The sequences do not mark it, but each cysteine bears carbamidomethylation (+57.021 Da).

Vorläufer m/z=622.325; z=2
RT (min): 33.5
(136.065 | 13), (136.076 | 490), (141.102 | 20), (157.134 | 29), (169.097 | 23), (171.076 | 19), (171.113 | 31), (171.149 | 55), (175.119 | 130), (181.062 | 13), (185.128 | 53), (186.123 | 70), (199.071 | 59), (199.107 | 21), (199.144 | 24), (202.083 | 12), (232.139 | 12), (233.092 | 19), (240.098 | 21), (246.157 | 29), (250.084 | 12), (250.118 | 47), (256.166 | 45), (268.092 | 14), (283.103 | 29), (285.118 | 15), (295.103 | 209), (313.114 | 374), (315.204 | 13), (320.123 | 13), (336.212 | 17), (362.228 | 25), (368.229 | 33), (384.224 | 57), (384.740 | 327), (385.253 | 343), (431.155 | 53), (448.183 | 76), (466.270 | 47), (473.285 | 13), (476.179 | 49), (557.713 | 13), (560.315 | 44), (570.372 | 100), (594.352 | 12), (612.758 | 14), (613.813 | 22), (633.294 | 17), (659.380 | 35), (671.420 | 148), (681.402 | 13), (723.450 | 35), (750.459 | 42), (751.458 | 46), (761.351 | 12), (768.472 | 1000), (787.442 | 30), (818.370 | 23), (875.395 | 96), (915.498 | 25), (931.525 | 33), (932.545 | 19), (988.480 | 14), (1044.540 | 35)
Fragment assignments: 175.12: y1; 246.16: y2; 633.29: y6; 761.35: y8; 818.37: y9; 875.40: y10; 988.48: y11; 185.13: b2; 256.17: b3; 157.13: a2; 613.81: prec-NH3(2+)
Best match: LAALGGGAGTNDAR (prob. 90%)
Explained intensity: 10% | Backbone bonds with an ion: 8 of 13 | Organism: Cupriavidus metallidurans | Order not shown by the fragments: L1-A2, G7-A8, G9-D12
Likely interfering peptide: VVEQQVSAQVR/2 at m/z 621.84, with 199.14: b2; 473.29: y4; 560.32: y5; 659.38: y6; 787.44: y7; 915.50: y8; 1044.54: y9

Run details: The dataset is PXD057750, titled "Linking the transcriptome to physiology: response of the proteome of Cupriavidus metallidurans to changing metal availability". The sample was sourced from Cupriavidus metallidurans CH34. Experimental condition: medium: Tris-buffered mineral salt medium with sodium gluconate. Protease used: trypsin. These are HCD spectra acquired on Orbitrap Exploris 480.